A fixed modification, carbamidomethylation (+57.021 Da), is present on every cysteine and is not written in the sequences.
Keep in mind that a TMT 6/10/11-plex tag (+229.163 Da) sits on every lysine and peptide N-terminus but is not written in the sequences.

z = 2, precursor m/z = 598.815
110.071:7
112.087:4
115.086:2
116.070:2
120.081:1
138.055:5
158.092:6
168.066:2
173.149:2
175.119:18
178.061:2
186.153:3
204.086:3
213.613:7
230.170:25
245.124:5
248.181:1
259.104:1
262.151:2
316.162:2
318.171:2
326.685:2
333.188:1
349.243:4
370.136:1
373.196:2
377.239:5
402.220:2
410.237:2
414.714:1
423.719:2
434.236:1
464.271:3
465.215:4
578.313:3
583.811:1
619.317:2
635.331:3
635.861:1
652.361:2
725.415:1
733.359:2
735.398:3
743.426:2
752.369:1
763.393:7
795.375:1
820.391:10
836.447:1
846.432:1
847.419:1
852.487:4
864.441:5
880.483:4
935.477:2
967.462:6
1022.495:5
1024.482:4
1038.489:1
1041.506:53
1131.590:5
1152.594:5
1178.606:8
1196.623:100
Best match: FSNGQTASR
Confidence: near certain
Chemical formula: C47[13C]4H82N15[15N]O17 | Share of listed intensity explained: 58% | Protein match: Collagen alpha-5(VI) chain (COL6A5, A8TX70) | Observed mass: 1195.615 Da | Termini: one end was not made by the enzyme | Order not shown by the fragments: none
Assigned peaks: 112.087 immonium R-NH3, 120.081 immonium F, 158.092 y1-NH3, 175.119 y1, 230.170 tag ion, 245.124 y2-NH3, 259.104 internal SNG, 262.151 y2, 316.162 y3-NH3, 333.188 y3, 349.243 a1, 377.239 b1, 434.236 y4, 464.271 b2, 578.313 b3, 619.317 y6, 635.331 b4, 733.359 y7, 735.398 a5, 763.393 b5, 820.391 y8, 836.447 a6, 846.432 b6-H2O, 847.419 b6-NH3, 864.441 b6, 935.477 b7, 1196.623 p

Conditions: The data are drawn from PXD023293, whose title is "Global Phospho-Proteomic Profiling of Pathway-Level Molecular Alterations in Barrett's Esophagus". Material from Homo sapiens was analysed. Conditions of this sample: material: esophageal biopsy; multiplexed: Barrett's esophagus, paired adjacent normal and non-Barrett's control biopsies. The sample was digested using trypsin. Recorded on Q Exactive HF-X. Peaks come from MaxQuant's processed lists, in which most multiply charged fragments are given as 1+.